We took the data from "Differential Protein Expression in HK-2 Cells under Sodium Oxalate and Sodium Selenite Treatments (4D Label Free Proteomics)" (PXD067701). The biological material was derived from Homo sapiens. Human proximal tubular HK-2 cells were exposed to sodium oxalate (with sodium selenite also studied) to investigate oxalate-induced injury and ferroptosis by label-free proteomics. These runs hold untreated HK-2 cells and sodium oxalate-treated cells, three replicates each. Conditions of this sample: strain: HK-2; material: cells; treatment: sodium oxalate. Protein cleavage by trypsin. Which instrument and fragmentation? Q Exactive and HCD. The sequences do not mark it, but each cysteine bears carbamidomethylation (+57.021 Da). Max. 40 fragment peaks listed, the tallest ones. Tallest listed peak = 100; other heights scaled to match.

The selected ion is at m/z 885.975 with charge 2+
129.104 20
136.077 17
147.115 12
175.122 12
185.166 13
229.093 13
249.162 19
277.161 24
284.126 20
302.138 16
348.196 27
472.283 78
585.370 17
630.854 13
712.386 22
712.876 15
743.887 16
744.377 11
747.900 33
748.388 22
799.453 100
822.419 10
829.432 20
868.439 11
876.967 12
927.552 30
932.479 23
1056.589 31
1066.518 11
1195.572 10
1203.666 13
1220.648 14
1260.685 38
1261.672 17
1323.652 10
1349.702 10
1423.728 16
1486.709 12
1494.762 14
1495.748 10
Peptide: IYAYGFEKPSAIQQR
Match probability: 99%
Chemical formula: C82H123N21O23
Calculated monoisotopic mass: 1769.9101 Da
Cleavages seen: 9 of 14
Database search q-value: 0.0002
Observed mass: 1769.935 Da
Cleavage: one end was not made by the enzyme
Order not fixed by the main ion series: P9-Q14
Fragment annotation: 136.077 -> immonium Y | 175.122 -> y1 | 249.162 -> a2 | 277.161 -> b2 | 348.196 -> b3 | 630.854 -> y11^2+ | 712.386 -> y12^2+ | 747.900 -> y13^2+ | 799.453 -> y7 | 829.432 -> y14^2+ | 876.967 -> prec-18^2+ | 927.552 -> y8 | 1056.589 -> y9 | 1203.666 -> y10 | 1260.685 -> y11